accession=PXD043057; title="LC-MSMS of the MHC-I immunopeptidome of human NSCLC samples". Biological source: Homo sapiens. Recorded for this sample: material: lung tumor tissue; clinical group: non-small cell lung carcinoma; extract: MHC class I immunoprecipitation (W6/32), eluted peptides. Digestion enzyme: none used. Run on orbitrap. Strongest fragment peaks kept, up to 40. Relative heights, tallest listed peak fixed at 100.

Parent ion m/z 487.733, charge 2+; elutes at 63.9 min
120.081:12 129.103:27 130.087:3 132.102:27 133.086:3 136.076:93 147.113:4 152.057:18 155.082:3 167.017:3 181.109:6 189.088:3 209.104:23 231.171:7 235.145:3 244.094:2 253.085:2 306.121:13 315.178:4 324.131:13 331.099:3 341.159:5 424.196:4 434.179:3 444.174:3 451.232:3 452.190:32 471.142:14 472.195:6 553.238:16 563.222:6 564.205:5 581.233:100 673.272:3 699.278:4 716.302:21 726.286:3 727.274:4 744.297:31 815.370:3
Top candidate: HADQEYVL - confident, 99%
Elemental formula: C43H63N11O15
Theoretical neutral mass: 973.4505 Da
Explained intensity: 77%
Cleavages seen: 6 of 7
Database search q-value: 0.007
Protein: Activating signal cointegrator 1 complex subunit 3 (ASCC3, Q8N3C0)
Position in protein: 2075-2082
Precursor neutral mass: 973.451 Da
What each peak is:
y1+ 132.10
imm(Y) 136.08
a2+ 181.11
b2+ 209.10
y2+ 231.17
int. DQ 244.09
b3-H2O+ 306.12
b3+ 324.13
a4+ 424.20
b4-H2O+ 434.18
int. ADQE 444.17
b4+ 452.19
a5+ 553.24
b5-H2O+ 563.22
b5-NH3+ 564.21
b5+ 581.23
a6+ 716.30
b6-H2O+ 726.29
b6-NH3+ 727.27
b6+ 744.30